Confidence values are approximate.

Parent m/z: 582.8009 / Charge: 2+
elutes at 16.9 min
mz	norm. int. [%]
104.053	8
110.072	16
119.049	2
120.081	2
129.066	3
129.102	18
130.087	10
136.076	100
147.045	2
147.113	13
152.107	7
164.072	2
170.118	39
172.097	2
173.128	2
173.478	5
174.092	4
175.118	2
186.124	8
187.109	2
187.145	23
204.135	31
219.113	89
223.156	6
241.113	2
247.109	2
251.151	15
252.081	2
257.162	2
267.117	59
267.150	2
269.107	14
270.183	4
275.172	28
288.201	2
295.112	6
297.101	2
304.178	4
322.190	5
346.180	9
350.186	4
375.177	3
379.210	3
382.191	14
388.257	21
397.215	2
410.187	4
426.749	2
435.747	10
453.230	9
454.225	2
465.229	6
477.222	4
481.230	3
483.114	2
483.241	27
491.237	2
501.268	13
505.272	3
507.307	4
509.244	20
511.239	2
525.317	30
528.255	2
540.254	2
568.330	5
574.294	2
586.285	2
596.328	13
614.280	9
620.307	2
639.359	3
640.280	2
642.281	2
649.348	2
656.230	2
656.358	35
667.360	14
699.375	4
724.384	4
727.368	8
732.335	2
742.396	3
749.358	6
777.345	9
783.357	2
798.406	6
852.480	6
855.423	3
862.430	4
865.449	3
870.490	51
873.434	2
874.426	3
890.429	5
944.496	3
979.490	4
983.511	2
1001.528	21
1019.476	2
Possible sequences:
  YMK(hib)MHLAGK, 0.90
Chemical formula: C52H85N13O13S2
Monoisotopic mass: 1163.5831 Da
Explained intensity: 66%
Measured neutral mass: 1163.587 Da
Ion assignments:
ion	m/z
immonium M	104.05
immonium H	110.07
int AG	129.07
y(1)-H2O	129.10
y(1)-NH3	130.09
immonium Y	136.08
y(1)	147.11
y(2)-H2O	186.12
y(2)-NH3	187.11
y(2)	204.14
int HL-CO	223.16
int MH-CO	241.11
int HL	251.15
y(3)-H2O	257.16
a(2)	267.12
int MH	269.11
y(3)	275.17
b(2)	295.11
int HLA	322.19
int MK(hib)	346.18
int HLAG	379.21
int MHL	382.19
y(4)	388.26
y(7)++	435.75
int MHLA	453.23
int MK(hib)M	477.22
int K(hib)MH	483.24
b(3)-H2O	491.24
y(8)++	501.27
b(3)	509.24
y(5)	525.32
int K(hib)MHL	596.33
int MK(hib)MH	614.28
b(4)	640.28
y(6)	656.36
b(5)	777.35
a(6)	862.43
y(7)	870.49
b(6)	890.43
y(8)	1001.53

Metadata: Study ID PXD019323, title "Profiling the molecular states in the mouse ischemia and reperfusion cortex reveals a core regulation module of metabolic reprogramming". In terms of species, the sample is from Mus musculus. Proteins were digested with trypsin. MS instrument: Q Exactive Plus | fragmentation: HCD.